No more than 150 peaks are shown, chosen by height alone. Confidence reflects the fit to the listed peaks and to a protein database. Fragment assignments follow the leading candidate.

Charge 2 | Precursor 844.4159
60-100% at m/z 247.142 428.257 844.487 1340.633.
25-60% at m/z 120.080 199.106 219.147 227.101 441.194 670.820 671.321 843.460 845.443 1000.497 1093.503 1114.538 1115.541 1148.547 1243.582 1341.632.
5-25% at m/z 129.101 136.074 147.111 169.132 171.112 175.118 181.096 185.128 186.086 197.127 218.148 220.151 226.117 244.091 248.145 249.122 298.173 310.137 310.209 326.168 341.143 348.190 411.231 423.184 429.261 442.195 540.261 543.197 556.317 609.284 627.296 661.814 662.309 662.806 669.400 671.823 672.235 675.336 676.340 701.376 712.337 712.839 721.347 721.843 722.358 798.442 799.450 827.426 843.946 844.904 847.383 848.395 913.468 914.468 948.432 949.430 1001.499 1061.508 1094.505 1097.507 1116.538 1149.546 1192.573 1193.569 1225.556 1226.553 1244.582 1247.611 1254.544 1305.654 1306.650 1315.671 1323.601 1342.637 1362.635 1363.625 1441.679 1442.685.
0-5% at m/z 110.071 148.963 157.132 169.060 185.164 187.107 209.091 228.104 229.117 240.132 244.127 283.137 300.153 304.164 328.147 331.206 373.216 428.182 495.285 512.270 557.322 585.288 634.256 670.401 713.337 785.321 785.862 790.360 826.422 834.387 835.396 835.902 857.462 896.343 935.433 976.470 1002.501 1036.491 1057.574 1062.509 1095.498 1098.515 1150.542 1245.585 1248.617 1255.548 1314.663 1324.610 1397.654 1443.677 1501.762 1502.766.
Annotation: 175.118 y1, 331.206 y3, 428.257 y4, 556.317 y5, 669.400 y6, 798.442 y7, 913.468 y8, 1000.497 y9, 1114.538 y10, 1243.582 y11, 1340.633 y12, 670.820 y12^2, 1441.679 y13, 721.347 y13^2, 247.142 b2, 348.190 b3, 411.231 y4-NH3, 1097.507 y10-NH3, 1226.553 y11-NH3, 1323.601 y12-NH3, 661.814 y12-H2O^2, 662.309 y12-NH3^2, 712.337 y13-H2O^2, 219.147 a2, 171.112 int(TP-CO), 181.096 int(TP-H2O), 199.106 int(TP), 209.091 int(PE-H2O), 226.117 int(QP), 227.101 int(PE), 244.091 int(EN), 249.122 int(FT), 283.137 int(QPG), 310.137 int(TPE-H2O), 328.147 int(TPE), 341.143 int(PEN), 543.197 int(PENSD), 120.080 imm. F, 220.151 a2 13C, 228.104 int(PE) 13C, 248.145 b2 13C, 429.261 y4 13C, 557.322 y5 13C, 662.806 y12-NH3^2 13C, 670.401 y6 13C, 671.321 y12^2 13C, 671.823 y12^2 13C2, 712.839 y13-H2O^2 13C, 713.337 y13-H2O^2 13C2, 721.843 y13^2 13C, 799.450 y7 13C, 914.468 y8 13C, 1001.499 y9 13C, 1002.501 y9 13C2, 1098.515 y10-NH3 13C, 1115.541 y10 13C, 1116.538 y10 13C2, 1244.582 y11 13C, 1245.585 y11 13C2, 1324.610 y12-NH3 13C, 1341.632 y12 13C, 1342.637 y12 13C2, 1442.685 y13 13C, 1443.677 y13 13C2
Possible identities:
- VFTPENSDELQPGVR	confident, 99%
Modifications: none
Calculated mass: 1686.8213 Da
Bond coverage: 12 of 14
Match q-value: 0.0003
Measured neutral mass: 1686.817 Da
Order not shown by the fragments: V1-F2, G13-V14

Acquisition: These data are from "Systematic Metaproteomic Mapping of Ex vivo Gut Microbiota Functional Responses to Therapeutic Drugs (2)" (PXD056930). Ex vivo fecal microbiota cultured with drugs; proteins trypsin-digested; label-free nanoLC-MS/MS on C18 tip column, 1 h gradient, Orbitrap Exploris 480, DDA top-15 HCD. The proteins had been digested by trypsin. Which instrument and fragmentation? Orbitrap Exploris 480 and HCD.